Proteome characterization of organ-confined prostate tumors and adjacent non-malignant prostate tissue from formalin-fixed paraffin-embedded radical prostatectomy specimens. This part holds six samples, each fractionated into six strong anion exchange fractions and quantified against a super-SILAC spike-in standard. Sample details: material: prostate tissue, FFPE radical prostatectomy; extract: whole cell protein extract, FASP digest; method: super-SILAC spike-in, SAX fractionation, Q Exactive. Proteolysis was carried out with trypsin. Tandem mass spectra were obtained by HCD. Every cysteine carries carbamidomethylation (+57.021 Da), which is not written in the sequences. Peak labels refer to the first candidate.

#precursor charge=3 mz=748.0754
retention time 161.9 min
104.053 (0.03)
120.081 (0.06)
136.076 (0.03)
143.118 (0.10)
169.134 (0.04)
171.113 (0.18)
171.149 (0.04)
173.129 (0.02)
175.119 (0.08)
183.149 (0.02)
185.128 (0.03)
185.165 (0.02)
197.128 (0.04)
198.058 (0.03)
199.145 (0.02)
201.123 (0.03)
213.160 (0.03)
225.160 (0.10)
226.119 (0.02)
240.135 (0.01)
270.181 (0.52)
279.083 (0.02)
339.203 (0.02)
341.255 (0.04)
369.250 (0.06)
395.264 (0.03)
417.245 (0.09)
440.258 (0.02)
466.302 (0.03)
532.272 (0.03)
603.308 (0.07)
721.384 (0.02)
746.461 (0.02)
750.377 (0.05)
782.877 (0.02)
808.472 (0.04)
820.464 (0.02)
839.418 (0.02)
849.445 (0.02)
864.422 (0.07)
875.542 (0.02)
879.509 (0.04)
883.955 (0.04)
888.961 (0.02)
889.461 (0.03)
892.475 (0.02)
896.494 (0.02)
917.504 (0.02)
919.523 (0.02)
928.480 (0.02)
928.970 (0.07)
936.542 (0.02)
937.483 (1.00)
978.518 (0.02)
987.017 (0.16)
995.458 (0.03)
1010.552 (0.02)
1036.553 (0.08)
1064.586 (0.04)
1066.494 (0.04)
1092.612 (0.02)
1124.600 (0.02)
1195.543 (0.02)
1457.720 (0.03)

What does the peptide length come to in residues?
20 residues long.

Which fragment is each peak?
175.119 is y_1, 417.245 is y_3, 532.272 is y_4, 603.308 is y_5, 750.377 is y_6, 864.422 is y_7, 995.458 is y_8, 1066.494 is y_9, 1195.543 is y_10, 782.877 is y_13^2, 839.418 is y_14^2, 888.961 is y_15^2, 937.483 is y_16^2, 987.017 is y_17^2, 1036.553 is y_18^2, 171.113 is b_2, 270.181 is b_3, 369.250 is b_4, 466.302 is b_5, 928.480 is y_16-H2O^2, 928.970 is y_16-NH3^2, 143.118 is a_2, 341.255 is a_4, 169.134 is int(VP-CO), 171.149 is int(VV-CO), 185.165 is int(LV-CO), 197.128 is int(VP), 199.145 is int(VV), 213.160 is int(LV), 395.264 is int(VVPV), 104.053 is imm M, 120.081 is imm F, 889.461 is y_15^2 M+1

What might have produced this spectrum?
GLVVPVIRNVEAMNFADIER
Match confidence: 99%
Alternatives: none close

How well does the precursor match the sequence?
+4.6 ppm, based on a calculated m/z of 748.0719.

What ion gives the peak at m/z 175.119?
m/z 175.119: y_1, the last residue (R), charge 1+.